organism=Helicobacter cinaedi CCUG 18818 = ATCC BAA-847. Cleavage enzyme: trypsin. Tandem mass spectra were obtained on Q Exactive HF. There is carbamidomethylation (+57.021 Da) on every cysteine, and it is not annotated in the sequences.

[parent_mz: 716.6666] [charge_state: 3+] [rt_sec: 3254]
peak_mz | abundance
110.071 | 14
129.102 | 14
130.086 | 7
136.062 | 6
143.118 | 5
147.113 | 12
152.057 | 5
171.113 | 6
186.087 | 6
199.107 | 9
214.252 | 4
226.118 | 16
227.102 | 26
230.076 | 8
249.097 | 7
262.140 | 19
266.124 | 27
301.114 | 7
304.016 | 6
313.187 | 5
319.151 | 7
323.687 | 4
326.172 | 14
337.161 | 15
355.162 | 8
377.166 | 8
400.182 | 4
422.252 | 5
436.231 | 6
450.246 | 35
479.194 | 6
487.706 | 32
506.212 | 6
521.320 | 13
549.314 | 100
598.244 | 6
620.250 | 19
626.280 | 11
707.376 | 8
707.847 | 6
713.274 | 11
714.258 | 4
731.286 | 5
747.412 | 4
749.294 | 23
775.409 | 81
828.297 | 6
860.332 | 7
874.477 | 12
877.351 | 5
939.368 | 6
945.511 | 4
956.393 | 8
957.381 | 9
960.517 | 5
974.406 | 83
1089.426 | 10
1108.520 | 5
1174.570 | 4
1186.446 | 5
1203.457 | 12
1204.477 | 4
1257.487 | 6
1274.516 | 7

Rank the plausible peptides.
#1 HQAIVPEVANDPQENEN[+0.9840]DK (98%)

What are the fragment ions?
110.071 [imm(H)], 129.102 [y1-H2O], 130.086 [y1-NH3], 143.118 [VA-CO internal], 147.113 [y1], 171.113 [VA internal], 186.087 [AN internal], 199.107 [PE-CO internal], 226.118 [PQ internal], 227.102 [PE internal], 230.076 [ND internal], 249.097 [b2-NH3], 262.140 [y2], 266.124 [b2], 301.114 [AND internal], 313.187 [QAI internal], 319.151 [b3-H2O], 323.687 [b6^2+], 326.172 [VPE internal], 337.161 [b3], 355.162 [PQE internal], 377.166 [y3], 400.182 [VAND internal], 422.252 [a4], 450.246 [b4], 479.194 [y8-NH3^2+], 487.706 [y8^2+], 506.212 [y4], 521.320 [a5], 549.314 [b5], 598.244 [PQENE internal], 620.250 [y5], 626.280 [PEVAND internal], 713.274 [PQENEN[+0.9840] internal], 731.286 [y6-H2O], 747.412 [a7], 749.294 [y6], 775.409 [b7], 860.332 [y7-NH3], 874.477 [b8], 877.351 [y7], 945.511 [b9], 956.393 [y8-H2O], 957.381 [y8-NH3], 974.406 [y8], 1089.426 [y9], 1186.446 [y10-NH3], 1257.487 [y11-NH3], 1274.516 [y11]

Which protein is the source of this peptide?
HrgA protein (hrgA, A0AAI8MQ74), residues 79 to 97.

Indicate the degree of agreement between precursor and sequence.
theoretical_mz=716.6662; error=+0.6 ppm.